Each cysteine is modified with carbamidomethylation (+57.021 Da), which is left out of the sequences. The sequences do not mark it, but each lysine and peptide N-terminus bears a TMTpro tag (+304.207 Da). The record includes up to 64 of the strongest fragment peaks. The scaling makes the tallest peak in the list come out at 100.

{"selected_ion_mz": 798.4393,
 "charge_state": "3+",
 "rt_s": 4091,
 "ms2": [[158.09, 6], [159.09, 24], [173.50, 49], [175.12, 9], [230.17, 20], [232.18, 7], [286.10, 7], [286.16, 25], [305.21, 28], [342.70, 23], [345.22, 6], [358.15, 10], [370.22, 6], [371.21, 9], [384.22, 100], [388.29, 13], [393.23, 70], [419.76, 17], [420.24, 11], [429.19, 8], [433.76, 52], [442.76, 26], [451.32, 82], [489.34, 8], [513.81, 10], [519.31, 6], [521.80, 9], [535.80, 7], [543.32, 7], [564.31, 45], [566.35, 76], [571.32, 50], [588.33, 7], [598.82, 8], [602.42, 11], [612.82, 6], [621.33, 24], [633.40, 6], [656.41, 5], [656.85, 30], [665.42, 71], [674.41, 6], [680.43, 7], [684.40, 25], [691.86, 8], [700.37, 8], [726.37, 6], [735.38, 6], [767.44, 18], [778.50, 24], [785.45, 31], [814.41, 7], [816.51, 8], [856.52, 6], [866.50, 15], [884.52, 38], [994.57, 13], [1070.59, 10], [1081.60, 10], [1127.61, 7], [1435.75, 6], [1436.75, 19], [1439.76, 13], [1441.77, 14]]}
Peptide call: EHLTVWGNASSEIVDK
Probability correct: 99%
Runners-up: -
PTMs: only the fixed ones | Formula: C94[13C]14H171N23[15N]4O33 | Theoretical neutral mass: 2392.2884 Da | Error: +3.2 ppm | Matched intensity: 75% | Bond coverage: 13 of 15 | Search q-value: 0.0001 | Organism: Rattus norvegicus | Neutral mass: 2392.296 Da | Stretches of unproven order: E1-H2, S11-E12
Marked peaks: b4-18(2+) 384.22; y1 451.32; y2 566.35; y3 665.42; b4(2+) 393.23; b5-18(2+) 433.76; b2 571.32; b7(2+) 564.31; b5 884.52; b4 785.45; b9(2+) 656.85; cleaved tag 305.21; b5(2+) 442.76; b2(2+) 286.16; b3 684.40; Imm-W 159.09; b8(2+) 621.33; y4 778.50; b3(2+) 342.70; b4-18 767.44; b5-18 866.50; y6 994.57; WGN internal 358.15; b6 1070.59; y7 1081.60; WGNA internal 429.19; b10(2+) 700.37; b6(2+) 535.80; a2 543.32; b7 1127.61; b8-17(2+) 612.82; a5 856.52; a3 656.41

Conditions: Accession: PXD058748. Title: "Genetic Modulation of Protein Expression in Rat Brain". The sample comes from Rattus norvegicus. Sample conditions: material: whole brain. Proteolysis was carried out with trypsin. Which instrument and fragmentation? Orbitrap Fusion and HCD.